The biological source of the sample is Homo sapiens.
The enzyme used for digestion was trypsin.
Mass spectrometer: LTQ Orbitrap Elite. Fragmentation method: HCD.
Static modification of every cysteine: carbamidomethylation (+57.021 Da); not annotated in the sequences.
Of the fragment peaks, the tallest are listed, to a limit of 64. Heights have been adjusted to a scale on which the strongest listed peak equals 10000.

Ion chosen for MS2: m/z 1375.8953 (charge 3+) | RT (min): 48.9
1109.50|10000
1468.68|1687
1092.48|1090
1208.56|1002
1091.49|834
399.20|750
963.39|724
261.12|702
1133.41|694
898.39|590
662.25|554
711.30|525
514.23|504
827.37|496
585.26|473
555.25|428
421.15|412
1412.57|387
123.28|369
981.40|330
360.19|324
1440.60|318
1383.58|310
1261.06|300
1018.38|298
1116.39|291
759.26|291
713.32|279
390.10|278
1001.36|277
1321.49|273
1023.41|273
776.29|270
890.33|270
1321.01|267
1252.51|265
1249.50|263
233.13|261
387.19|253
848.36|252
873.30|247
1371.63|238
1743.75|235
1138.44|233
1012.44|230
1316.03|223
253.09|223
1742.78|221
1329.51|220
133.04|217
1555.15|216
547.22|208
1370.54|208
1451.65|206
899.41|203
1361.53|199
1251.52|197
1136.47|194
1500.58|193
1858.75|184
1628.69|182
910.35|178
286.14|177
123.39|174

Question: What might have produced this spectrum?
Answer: IGDTCDNNQDIDEDGHQNNLDNCPYVPNANQADHDK (firm, 99%)

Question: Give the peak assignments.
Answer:
1109.50 → y(10)
1468.68 → y(13)
1092.48 → y(10)-NH3
1208.56 → y(11)
1091.49 → y(10)-H2O
399.20 → y(3)
261.12 → PY internal
1133.41 → b(10)
898.39 → y(8)
662.25 → b(6)
514.23 → y(4)
827.37 → y(7)
585.26 → y(5)
555.25 → y(10)^2
421.15 → CPY internal
360.19 → PYV internal
1440.60 → y(25)^2
1261.06 → y(22)^2
1018.38 → b(9)
1116.39 → b(10)-NH3
759.26 → b(7)-NH3
713.32 → y(6)
390.10 → CDN internal
1001.36 → b(9)-NH3
776.29 → b(7)
890.33 → b(8)
1321.01 → b(23)-NH3^2
1249.50 → b(22)^2
233.13 → PY-CO internal
387.19 → b(4)
873.30 → b(8)-NH3
1371.63 → y(12)
1012.44 → y(9)
253.09 → DH internal
1742.78 → y(15)
1329.51 → b(23)^2
133.04 → imm(C(cam))
547.22 → b(5)
1451.65 → y(13)-NH3
1361.53 → b(12)
1500.58 → b(26)-NH3^2
1628.69 → y(14)
286.14 → b(3)

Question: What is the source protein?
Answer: Thrombospondin-1 (THBS1, P07996), residues 852 to 887.